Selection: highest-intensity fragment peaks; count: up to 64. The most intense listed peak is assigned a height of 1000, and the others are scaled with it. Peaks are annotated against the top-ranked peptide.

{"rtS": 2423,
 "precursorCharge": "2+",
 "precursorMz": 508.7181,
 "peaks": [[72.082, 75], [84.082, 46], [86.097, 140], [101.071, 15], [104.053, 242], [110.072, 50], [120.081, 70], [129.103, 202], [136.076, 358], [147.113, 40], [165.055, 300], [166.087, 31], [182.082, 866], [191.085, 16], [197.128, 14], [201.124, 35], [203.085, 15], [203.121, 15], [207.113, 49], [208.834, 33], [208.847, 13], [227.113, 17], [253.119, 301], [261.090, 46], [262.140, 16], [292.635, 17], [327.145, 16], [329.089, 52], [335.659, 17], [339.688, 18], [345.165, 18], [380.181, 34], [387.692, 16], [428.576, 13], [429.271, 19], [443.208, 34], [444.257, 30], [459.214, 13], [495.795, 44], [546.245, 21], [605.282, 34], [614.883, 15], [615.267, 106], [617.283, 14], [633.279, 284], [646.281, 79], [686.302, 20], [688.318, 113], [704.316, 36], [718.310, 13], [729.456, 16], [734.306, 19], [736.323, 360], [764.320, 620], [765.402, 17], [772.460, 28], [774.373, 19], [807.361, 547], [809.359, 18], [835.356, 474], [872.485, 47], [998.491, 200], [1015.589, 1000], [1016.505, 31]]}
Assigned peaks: 182.08: y(1) +Y; 253.12: y(2) +A; 459.21: b(4); 546.25: b(5) +S; 633.28: b(6) +S; 764.32: b(7) +M; 835.36: b(8) +A; 615.27: b(6)-H2O; 605.28: a(6); 736.32: a(7); 807.36: a(8); 203.09: MA internal; 104.05: Imm-M; 136.08: Imm-Y
Match: GRNMSSMAY, 99%
Mods: none
Molecular formula: C40H65N13O14S2
Monoisotopic mass: 1015.4215 Da
Bonds covered: 5 of 8
Protein match: Alpha-catulin (CTNNAL1, Q9UBT7)
Precursor neutral mass: 1015.422 Da

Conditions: The sample is from Homo sapiens. Conditions of this sample: material: lung tumor tissue; clinical group: non-small cell lung carcinoma; extract: MHC class I immunoprecipitation (W6/32), eluted peptides. No digest: the peptides were measured without adding a protease. Instrument | orbitrap.